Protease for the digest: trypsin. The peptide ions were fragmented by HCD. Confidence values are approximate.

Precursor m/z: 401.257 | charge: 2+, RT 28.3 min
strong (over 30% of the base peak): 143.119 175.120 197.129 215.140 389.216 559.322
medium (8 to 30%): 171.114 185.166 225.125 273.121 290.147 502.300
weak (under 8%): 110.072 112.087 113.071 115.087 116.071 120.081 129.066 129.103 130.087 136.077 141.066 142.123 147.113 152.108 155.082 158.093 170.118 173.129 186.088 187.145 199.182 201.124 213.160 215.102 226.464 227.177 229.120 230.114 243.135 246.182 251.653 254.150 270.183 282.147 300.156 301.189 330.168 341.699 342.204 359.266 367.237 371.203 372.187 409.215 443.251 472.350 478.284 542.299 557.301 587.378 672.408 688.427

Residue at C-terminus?
K, lysine.

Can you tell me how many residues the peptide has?
Residue count: 7.

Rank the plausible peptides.
1. ITDIIVK (0.95)

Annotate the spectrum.
129.103: y(1)-H2O; 130.087: y(1)-NH3; 147.113: y(1); 187.145: a(2); 197.129: b(2)-H2O; 215.140: b(2); 246.182: y(2); 330.168: b(3); 342.204: internal DII; 359.266: y(3); 443.251: b(4); 472.350: y(4); 587.378: y(5); 688.427: y(6)

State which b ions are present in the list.
b2, b3 and b4.

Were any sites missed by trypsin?
No, none.

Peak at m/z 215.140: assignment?
m/z 215.140 is b(2): the first 2 residues (IT), charge 1+.